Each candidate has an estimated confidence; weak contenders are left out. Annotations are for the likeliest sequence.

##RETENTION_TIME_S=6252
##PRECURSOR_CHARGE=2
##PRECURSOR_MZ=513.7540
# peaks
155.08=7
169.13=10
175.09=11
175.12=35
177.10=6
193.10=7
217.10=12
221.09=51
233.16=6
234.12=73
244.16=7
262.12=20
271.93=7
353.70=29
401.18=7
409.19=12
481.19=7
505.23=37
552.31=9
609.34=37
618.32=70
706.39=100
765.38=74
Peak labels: 175.12: y1 +R, 505.23: y4 +SNE, 618.32: y5 +L, 765.38: y6 +F, 262.12: b2 +NF, 409.19: b3 +F, 401.18: y3-NH3, 234.12: a2
Call: NFFLSNER
Confidence: 0.99
Chemical formula: C46H67N13O14
Error: +0.4 ppm
Share of listed intensity explained: 52%
Bonds covered: 4 of 7
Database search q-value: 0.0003
Organism: Pseudomonas aeruginosa
Residues the ladder does not order: N1-F2, S5-E7

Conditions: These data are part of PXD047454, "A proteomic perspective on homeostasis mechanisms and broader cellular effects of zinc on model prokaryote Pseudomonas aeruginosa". The biological material was derived from Pseudomonas aeruginosa PAO1. Recorded for this sample: material: cells; medium: M9 minimal medium; time: 16 h (mid-log phase). The protein sample was treated with trypsin for digestion. Measured on Q Exactive.